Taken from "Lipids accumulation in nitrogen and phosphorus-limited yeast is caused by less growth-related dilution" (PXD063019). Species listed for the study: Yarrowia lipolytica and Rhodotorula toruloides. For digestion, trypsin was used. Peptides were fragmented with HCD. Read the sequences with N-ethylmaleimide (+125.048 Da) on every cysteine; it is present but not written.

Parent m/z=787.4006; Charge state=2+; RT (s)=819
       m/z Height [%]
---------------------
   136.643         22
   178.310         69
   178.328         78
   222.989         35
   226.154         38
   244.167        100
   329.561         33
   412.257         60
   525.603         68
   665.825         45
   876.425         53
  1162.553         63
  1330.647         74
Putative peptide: SEYRKPDSAQPAPK (about even)
Measured neutral mass: 1572.787 Da
Fragment assignments: 244.17: y2, 412.26: y4, 876.43: b7, 1162.55: b10, 1330.65: b12, 665.83: b12++, 226.15: y2-H2O